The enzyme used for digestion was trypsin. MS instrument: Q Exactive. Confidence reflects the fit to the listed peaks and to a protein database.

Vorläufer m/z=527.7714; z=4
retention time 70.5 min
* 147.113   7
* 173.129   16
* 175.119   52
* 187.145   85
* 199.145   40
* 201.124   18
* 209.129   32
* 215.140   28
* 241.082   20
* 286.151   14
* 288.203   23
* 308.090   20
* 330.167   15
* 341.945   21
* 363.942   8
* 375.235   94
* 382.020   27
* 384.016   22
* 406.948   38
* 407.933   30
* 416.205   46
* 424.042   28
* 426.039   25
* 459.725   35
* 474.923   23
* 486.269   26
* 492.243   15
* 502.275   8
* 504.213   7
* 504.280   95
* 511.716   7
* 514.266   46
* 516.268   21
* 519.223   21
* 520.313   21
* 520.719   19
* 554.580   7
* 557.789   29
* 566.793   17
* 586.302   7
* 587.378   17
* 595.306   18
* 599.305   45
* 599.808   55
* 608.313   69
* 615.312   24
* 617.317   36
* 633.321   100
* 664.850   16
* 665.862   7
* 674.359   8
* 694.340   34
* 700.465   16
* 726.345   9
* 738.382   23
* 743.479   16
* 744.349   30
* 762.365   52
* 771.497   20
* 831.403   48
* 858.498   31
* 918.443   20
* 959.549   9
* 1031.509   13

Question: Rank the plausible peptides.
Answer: TLDLSHNHITTLEEESLR (0.99)

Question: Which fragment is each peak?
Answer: internal LS-28 = 173.13; y1 = 175.12; a2 = 187.15; internal LS = 201.12; b2 = 215.14; y2 = 288.20; b3 = 330.17; y3 = 375.24; b8^2+ = 459.73; y4-18 = 486.27; y4 = 504.28; b9^2+ = 516.27; b10-18^2+ = 557.79; b10^2+ = 566.79; b11-18^2+ = 608.31; y5-18 = 615.31; b11^2+ = 617.32; y5 = 633.32; b12-18^2+ = 664.85; b13^2+ = 738.38; y6-18 = 744.35; y6 = 762.37; b8 = 918.44

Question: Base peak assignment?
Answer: The m/z 633.321 peak is y5, meaning the last 5 residues (EESLR), charge 1+.

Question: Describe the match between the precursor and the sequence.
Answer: Compared with the calculated m/z (527.7709), the error amounts to +0.9 ppm.

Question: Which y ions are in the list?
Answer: y1, y2, y3, y4, y5 and y6.